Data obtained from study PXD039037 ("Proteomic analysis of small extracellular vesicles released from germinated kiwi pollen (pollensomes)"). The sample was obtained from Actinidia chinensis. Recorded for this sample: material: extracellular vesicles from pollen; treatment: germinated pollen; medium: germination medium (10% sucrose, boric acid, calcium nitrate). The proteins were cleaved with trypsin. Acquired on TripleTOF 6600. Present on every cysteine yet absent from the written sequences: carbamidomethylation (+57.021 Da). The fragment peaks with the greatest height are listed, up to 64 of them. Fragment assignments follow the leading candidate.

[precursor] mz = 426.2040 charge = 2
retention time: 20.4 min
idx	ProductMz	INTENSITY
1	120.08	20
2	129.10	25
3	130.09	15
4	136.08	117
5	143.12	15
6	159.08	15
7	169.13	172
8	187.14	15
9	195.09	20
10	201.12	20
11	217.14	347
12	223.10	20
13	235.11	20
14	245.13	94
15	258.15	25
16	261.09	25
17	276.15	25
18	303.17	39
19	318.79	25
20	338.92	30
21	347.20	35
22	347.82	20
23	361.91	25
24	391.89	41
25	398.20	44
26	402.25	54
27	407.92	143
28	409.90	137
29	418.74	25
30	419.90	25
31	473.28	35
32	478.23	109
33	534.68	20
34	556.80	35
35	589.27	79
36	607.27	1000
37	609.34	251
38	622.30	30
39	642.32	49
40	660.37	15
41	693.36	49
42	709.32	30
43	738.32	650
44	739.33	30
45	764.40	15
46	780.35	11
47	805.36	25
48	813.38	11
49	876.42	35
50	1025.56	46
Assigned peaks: y5+ at 607.27, y6+ at 738.32, a2+ at 217.14, y4+ at 478.23, b2+ at 245.13, y5-H2O+ at 589.27, y3+ at 347.20, y2+ at 276.15, y2-H2O+ at 258.15, y1-H2O+ at 129.10, int(ME) at 261.09, y1-NH3+ at 130.09
Top candidate: LMEMAEK
ID confidence: very high, 99%
PTMs: none
Error: +0.7 ppm
Explained intensity: 58%
Backbone bonds with an ion: 5 of 6
Protein: glutamate--tRNA ligase (CEY00_Acc18768, A0A2R6QIG1)
Species: Actinidia chinensis
Neutral mass: 850.393 Da